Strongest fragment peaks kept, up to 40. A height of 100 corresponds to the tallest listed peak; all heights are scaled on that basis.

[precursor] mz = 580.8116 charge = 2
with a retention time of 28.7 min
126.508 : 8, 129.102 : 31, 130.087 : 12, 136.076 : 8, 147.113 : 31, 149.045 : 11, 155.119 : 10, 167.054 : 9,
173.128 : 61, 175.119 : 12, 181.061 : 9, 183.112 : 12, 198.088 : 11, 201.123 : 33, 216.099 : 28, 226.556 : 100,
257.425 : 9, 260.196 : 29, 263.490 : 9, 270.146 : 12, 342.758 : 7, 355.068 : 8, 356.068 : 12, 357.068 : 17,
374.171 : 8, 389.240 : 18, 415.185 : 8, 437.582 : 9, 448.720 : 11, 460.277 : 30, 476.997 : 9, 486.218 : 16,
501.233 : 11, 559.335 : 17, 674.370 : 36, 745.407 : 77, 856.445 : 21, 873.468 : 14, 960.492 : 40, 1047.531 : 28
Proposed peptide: LSSQADVAEIK
Reliability: 99%
Modified residues: none; Molecular formula: C49H85N13O19; Explained intensity: 63%; Cleavages seen: 9 of 10; Protein: Polyketide synthase (FOMPIDRAFT_55309, S8DP68)
Annotated peaks: 745.407 (y7+), 173.128 (a2+), 960.492 (y9+), 674.370 (y6+), 201.123 (b2+), 129.102 (y1-H2O+), 147.113 (y1+), 460.277 (y4+), 260.196 (y2+), 216.099 (int SQ), 1047.531 (y10+), 856.445 (y8-NH3+), 389.240 (y3+), 873.468 (y8+), 270.146 (b3-H2O+), 183.112 (b2-H2O+), 130.087 (y1-NH3+), 198.088 (int SQ-H2O), 415.185 (int DVAE)

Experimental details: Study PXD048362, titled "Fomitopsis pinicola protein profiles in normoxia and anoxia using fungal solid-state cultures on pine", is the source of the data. Source species: Fomitopsis pinicola. Proteolytic enzyme: trypsin. Which instrument? Orbitrap Exploris 480.